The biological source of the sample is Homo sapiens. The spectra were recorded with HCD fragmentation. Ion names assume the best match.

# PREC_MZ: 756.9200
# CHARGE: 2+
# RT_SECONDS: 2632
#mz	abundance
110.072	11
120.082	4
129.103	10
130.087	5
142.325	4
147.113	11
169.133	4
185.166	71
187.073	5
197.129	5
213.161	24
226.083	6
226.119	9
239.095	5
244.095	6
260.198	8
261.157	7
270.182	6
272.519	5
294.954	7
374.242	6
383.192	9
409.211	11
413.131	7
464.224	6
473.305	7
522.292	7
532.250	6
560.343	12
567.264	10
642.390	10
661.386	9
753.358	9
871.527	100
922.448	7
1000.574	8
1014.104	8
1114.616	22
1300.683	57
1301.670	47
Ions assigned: 147.113 -> y1, 261.157 -> y2, 374.242 -> y3, 473.305 -> y4, 560.343 -> y5, 661.386 -> y6, 871.527 -> y8, 1000.574 -> y9, 1114.616 -> y10, 1300.683 -> y12, 213.161 -> b2, 270.182 -> b3, 129.103 -> y1-H2O, 130.087 -> y1-NH3, 185.166 -> a2, 187.073 -> GE internal, 226.083 -> EN-H2O internal, 244.095 -> EN internal
Call: VIGENEPLTSVLNK (99%)
Mods: none
Elemental formula: C66H113N17O23
Calculated mass: 1511.8195 Da
Mass error: +3.9 ppm
Source protein: Dedicator of cytokinesis protein 5 (DOCK5, Q9H7D0)
Location: 372-385
Protein's organism: Homo sapiens
Stretches of unproven order: V1-I2, P7-L8